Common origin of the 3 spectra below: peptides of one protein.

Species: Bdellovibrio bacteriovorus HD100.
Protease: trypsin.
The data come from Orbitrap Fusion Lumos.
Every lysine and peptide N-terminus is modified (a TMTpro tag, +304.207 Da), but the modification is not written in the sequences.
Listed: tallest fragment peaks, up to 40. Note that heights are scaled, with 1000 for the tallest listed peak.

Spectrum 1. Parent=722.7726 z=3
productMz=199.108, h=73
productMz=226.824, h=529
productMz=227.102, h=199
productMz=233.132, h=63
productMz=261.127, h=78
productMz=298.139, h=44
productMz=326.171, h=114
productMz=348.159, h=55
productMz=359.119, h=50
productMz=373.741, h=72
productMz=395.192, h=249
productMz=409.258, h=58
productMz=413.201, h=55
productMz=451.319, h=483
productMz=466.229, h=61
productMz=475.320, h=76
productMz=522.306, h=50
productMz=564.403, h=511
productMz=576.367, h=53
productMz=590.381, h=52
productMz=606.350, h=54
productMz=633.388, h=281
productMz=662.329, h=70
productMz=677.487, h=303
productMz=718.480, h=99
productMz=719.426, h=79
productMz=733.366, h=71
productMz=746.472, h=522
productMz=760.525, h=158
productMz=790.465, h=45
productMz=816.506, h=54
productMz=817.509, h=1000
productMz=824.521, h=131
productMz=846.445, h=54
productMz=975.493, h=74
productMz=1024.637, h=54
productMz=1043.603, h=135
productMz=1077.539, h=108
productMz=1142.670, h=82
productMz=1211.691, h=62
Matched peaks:
199.108	int(PE-CO)
227.102	int(PE)
233.132	int(LM(ox)-CO)
261.127	int(LM(ox))
298.139	int(APE)
326.171	int(PEV)
348.159	int(SLM(ox))
413.201	int(PEVS)
451.319	y1
475.320	b2
564.403	y2
576.367	b3
633.388	b4
677.487	y3
718.480	a5
746.472	b5
760.525	y4-CH4SO
817.509	b6
824.521	y4
1024.637	y6
1043.603	b8
1142.670	b9
1211.691	b10-H2O
Ranked matches:
- GITGIAPEVSLM(ox)ILK - 99%

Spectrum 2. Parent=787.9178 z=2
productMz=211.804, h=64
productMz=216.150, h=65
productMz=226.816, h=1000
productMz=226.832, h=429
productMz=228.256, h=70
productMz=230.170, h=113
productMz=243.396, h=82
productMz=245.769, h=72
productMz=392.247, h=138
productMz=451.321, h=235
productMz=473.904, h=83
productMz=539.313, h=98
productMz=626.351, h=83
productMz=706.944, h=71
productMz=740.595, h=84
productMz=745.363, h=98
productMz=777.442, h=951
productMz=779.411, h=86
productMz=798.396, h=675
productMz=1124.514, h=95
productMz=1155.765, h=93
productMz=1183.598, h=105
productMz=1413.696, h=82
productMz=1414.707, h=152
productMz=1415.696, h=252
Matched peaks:
392.247	b1
451.321	y1
539.313	b2
626.351	b3
777.442	y4
779.411	parent-NH3²⁺
798.396	b5
1124.514	b8
1183.598	y8
Ranked matches:
- SFSGDPNDK - 98%

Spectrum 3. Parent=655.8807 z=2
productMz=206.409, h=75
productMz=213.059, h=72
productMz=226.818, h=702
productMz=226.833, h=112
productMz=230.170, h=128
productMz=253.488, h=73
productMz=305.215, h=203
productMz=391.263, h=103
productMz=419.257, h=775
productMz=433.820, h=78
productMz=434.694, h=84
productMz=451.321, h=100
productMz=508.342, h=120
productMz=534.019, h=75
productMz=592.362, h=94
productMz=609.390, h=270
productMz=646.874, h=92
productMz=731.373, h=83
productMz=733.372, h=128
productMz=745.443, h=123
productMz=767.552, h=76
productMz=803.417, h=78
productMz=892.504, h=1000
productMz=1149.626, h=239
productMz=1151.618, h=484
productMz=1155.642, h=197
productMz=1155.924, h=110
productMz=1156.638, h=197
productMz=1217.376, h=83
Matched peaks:
305.215	intact tag
391.263	a1
419.257	b1
451.321	y1
508.342	y2
592.362	y3-NH3
609.390	y3
646.874	parent-H2O²⁺
803.417	b5
892.504	y6
Ranked matches:
- NPGETGK - 90%

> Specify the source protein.
Serine protease/subtilase (Bd1283, Q6MNH2).

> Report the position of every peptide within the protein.
NPGETGK (128-134), GITGIAPEVSLMILK (192-206), SFSGDPNDK (414-422).

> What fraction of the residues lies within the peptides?
Coverage = 31/467 residues = 7%.